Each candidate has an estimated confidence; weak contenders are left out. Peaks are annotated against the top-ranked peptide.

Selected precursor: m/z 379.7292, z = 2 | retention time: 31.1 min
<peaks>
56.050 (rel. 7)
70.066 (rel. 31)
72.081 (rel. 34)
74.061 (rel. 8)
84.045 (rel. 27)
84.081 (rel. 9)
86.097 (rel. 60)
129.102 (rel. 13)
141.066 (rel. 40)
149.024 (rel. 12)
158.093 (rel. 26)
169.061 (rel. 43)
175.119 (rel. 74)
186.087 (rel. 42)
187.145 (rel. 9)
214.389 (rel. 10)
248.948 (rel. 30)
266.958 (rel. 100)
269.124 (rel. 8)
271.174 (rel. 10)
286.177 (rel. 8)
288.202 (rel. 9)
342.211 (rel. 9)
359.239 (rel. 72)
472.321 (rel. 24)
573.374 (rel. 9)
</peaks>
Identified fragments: 74.061 immonium T | 86.097 immonium L/I | 158.093 a2+ | 169.061 b2-NH3+ | 175.119 y1+ | 186.087 b2+ | 269.124 b3-H2O+ | 271.174 y2-NH3+ | 286.177 int TLA | 288.202 y2+ | 342.211 y3-NH3+ | 359.239 y3+ | 472.321 y4+ | 573.374 y5+
Matches:
1. ANTLALR - 0.99
Mods: none | Chemical formula: C32H59N11O10 | Theoretical neutral mass: 757.4446 Da | Explained intensity: 56% | Bonds covered: 5 of 6 | Observed mass: 757.444 Da | Stretches of unproven order: A1-N2

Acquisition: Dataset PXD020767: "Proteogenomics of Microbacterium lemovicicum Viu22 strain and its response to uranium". The sample under study is from Microbacterium sp. LEw-1055. Proteins separated by SDS-PAGE, bands sliced and digested with trypsin; peptides analysed by nanoLC-MS/MS on a Q Exactive HF with a 180-min gradient. Recorded for this sample: strain: Viu22. Digest: trypsin. These spectra were measured on Q Exactive HF.